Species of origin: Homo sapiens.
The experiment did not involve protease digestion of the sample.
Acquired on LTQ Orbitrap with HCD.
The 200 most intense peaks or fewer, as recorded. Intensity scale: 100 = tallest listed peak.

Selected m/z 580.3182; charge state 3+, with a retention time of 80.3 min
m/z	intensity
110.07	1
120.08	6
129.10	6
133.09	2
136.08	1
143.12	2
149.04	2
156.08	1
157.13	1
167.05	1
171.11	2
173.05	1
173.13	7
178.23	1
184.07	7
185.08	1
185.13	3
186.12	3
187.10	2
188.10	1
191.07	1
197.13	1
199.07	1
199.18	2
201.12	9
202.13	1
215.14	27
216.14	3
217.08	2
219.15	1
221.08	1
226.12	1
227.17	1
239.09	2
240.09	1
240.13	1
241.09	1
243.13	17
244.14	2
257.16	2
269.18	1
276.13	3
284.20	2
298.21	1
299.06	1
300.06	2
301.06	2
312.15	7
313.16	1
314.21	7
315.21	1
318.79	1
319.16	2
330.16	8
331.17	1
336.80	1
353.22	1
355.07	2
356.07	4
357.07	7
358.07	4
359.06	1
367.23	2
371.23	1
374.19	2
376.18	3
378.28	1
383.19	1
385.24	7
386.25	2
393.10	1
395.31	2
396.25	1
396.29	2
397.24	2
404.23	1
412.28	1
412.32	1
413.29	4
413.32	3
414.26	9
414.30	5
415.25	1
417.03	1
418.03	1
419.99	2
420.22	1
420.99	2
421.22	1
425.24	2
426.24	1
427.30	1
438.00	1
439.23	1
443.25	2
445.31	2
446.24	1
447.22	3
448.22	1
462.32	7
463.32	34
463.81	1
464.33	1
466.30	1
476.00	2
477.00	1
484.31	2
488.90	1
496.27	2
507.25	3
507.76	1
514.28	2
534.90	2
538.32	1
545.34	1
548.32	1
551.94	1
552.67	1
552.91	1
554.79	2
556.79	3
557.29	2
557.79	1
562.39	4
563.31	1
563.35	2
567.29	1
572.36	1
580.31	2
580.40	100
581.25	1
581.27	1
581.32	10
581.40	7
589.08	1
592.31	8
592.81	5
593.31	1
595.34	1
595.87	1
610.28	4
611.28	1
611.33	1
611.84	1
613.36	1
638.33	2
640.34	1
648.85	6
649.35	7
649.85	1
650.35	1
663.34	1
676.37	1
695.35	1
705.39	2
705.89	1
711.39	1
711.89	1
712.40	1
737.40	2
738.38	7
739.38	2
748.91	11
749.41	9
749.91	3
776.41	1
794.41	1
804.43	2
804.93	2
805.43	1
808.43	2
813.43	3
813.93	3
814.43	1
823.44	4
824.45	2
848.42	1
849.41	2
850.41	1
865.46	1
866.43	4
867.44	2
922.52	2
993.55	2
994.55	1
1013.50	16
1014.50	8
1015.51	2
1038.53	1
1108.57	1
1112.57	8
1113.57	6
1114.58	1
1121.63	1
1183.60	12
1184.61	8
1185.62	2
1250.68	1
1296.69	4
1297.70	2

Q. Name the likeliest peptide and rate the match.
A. IESLIAVFQKYAGKDG, 0.99

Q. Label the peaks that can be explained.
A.
| m/z | ion |
|---|---|
| 191.07 | y2 |
| 319.16 | y3 |
| 376.18 | y4 |
| 447.22 | y5 |
| 610.28 | y6 |
| 738.38 | y7 |
| 866.43 | y8 |
| 1013.50 | y9 |
| 507.25 | y9²⁺ |
| 1112.57 | y10 |
| 556.79 | y10²⁺ |
| 1183.60 | y11 |
| 592.31 | y11²⁺ |
| 1296.69 | y12 |
| 648.85 | y12²⁺ |
| 705.39 | y13²⁺ |
| 748.91 | y14²⁺ |
| 813.43 | y15²⁺ |
| 243.13 | b2 |
| 330.16 | b3 |
| 443.25 | b4 |
| 173.05 | y2-H2O |
| 848.42 | y8-H2O |
| 849.41 | y8-NH3 |
| 640.34 | y12-NH3²⁺ |
| 804.43 | y15-H2O²⁺ |
| 312.15 | b3-H2O |
| 425.24 | b4-H2O |
| 538.32 | b5-H2O |
| 823.44 | b15-H2O²⁺ |
| 215.14 | a2 |
| 415.25 | a4 |
| 580.31 | prec³⁺ |
| 143.12 | int AV-CO |
| 157.13 | int IA-CO |
| 171.11 | int AV |
| 173.13 | int SL-CO |
| 185.13 | int IA |
| 186.12 | int GK |
| 199.07 | int ES-H2O |
| 199.18 | int LI-CO |
| 201.12 | int SL |
| 217.08 | int ES |
| 227.17 | int LI |
| 257.16 | int QK |
| 276.13 | int FQ |
| 284.20 | int IAV |
| 298.21 | int LIA |
| 314.21 | int SLI |
| 385.24 | int SLIA |
| 404.23 | int FQK |
| 420.22 | int QKY |
| 446.24 | int AVFQ |
| 567.29 | int FQKY |
| 120.08 | Imm-F |
| 136.08 | Imm-Y |
| 202.13 | int SL isotope |
| 216.14 | a2 isotope |
| 244.14 | b2 isotope |
| 313.16 | b3-H2O isotope |
| 315.21 | int SLI isotope |
| 331.17 | b3 isotope |
| 386.25 | int SLIA isotope |
| 426.24 | b4-H2O isotope |
| 448.22 | y5 isotope |
| 507.76 | y9²⁺ isotope |
| 557.29 | y10²⁺ isotope |
| 557.79 | y10²⁺ 2nd isotope |
| 592.81 | y11²⁺ isotope |
| 593.31 | y11²⁺ 2nd isotope |
| 611.28 | y6 isotope |
| 649.35 | y12²⁺ isotope |
| 649.85 | y12²⁺ 2nd isotope |
| 650.35 | y12²⁺ 3rd isotope |
| 705.89 | y13²⁺ isotope |
| 739.38 | y7 isotope |
| 749.41 | y14²⁺ isotope |
| 749.91 | y14²⁺ 2nd isotope |
| 804.93 | y15-H2O²⁺ isotope |
| 805.43 | y15-H2O²⁺ 2nd isotope |
| 813.93 | y15²⁺ isotope |
| 814.43 | y15²⁺ 2nd isotope |
| 850.41 | y8-NH3 isotope |
| 867.44 | y8 isotope |
| 1014.50 | y9 isotope |
| 1015.51 | y9 2nd isotope |
| 1113.57 | y10 isotope |
| 1114.58 | y10 2nd isotope |
| 1184.61 | y11 isotope |
| 1185.62 | y11 2nd isotope |
| 1297.70 | y12 isotope |

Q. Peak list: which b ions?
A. b2, b3 and b4.

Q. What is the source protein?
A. Protein S100-A11 (S100A11, P31949), residues 14 to 29.

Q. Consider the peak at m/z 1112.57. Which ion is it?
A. The ion y10 gives the peak at m/z 1112.57; it corresponds to the last 10 residues (VFQKYAGKDG), charge 1+.

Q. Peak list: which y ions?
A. y2, y3, y4, y5, y6, y7, y8, y9, y10, y11, y12, y13, y14 and y15.